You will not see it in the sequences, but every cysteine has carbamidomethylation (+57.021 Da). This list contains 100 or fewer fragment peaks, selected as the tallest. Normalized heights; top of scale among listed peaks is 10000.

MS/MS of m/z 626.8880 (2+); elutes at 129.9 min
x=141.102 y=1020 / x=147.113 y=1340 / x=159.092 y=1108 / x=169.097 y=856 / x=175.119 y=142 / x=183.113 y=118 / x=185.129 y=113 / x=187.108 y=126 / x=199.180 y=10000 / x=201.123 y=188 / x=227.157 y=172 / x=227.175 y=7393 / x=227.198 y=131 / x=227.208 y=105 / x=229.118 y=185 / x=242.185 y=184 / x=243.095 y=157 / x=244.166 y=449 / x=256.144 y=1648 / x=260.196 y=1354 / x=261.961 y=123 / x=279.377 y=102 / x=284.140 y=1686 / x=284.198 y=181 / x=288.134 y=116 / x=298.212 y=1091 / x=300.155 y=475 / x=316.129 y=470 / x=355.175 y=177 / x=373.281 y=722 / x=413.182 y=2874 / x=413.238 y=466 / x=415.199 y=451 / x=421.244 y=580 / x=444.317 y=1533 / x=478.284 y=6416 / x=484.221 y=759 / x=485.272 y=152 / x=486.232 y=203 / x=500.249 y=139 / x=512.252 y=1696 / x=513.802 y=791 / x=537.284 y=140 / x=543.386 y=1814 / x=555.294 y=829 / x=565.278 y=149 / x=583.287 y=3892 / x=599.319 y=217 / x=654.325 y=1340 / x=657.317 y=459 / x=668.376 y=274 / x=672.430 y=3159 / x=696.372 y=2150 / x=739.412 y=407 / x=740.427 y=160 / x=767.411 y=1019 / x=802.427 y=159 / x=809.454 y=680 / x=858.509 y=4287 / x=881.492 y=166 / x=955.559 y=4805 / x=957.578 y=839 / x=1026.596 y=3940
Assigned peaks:
y1: 147.113
y2: 260.196
y3: 373.281
y4: 444.317
y5: 543.386
y6: 672.430
y7: 858.509
y8: 955.559
y8 2+: 478.284
y9: 1026.596
y9 2+: 513.802
b2: 227.175
b3: 298.212
b7: 809.454
y2-H2O: 242.185
y7-NH3 2+: 421.244
a2: 199.180
int AP-CO: 141.102
int AP: 169.097
int IA: 185.129
int EV-CO: 201.123
int EV: 229.118
int PW-CO: 256.144
int PW: 284.140
int VAI: 284.198
int WE-CO: 288.134
int EVA: 300.155
int WE: 316.129
int APW: 355.175
int PWE: 413.182
int EVAI: 413.238
int WEV: 415.199
int APWE: 484.221
int WEVA: 486.232
int PWEV: 512.252
int PWEVA: 583.287
int PWEVAI: 696.372
imm W: 159.092
Sequence: LIAPWEVAILK
Est. probability: 99%
Bond coverage: 9 of 10
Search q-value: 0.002
Source protein: Ribosome-recycling factor (frr, P61302)
Location: 67-77
Organism: Bdellovibrio bacteriovorus
Termini: one end was not made by the enzyme

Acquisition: Proteolysis was carried out with trypsin. The peptide ions were fragmented by HCD.